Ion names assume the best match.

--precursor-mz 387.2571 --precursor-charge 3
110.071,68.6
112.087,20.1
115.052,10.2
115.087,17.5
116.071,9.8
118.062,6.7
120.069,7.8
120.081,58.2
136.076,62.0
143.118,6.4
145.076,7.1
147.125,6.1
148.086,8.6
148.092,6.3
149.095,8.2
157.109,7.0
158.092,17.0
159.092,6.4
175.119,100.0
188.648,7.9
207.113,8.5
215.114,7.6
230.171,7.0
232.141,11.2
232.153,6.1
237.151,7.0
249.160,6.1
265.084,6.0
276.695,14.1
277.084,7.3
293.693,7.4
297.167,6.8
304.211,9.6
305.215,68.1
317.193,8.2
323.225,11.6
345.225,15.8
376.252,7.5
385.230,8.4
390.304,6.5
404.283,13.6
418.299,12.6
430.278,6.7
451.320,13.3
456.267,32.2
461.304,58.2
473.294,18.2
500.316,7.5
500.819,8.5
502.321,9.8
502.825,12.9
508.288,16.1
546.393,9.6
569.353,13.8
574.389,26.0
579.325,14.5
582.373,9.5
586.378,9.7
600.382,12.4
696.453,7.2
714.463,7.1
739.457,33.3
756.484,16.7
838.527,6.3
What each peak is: imm. R-NH3 112.087, y1-H2O 157.109, y1-NH3 158.092, y1 175.119, y4²⁺ 237.151, y5²⁺ 293.693, cleaved tag 305.215, y3-NH3 385.230, b1 404.283, y4-NH3 456.267, b2 461.304, y4 473.294, a3 546.393, y5-NH3 569.353, b3 574.389, y5 586.378, y7-NH3 739.457, y7 756.484
Hits:
* (tmtpro)-VGLIAARR (99%)
Modified residues: a TMTpro tag on the N-terminus
Molecular formula: C45[13C]7H95N15[15N]2O12
Calculated monoisotopic mass: 1158.7522 Da
Share of listed intensity explained: 44%
Bond coverage: 5 of 7
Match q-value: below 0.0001
Protein: Large ribosomal subunit protein uL2 (RPL8, P62917)
Residues: 235-242
Residues whose order the peaks leave open: A5-R7

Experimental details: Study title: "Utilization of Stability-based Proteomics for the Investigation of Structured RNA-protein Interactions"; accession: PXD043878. The sample originates from Homo sapiens. Recorded for this sample: strain: LNCaP; material: nuclear lysate. Proteins were digested with trypsin. Spectra from Orbitrap Exploris 480, fragmentation method HCD.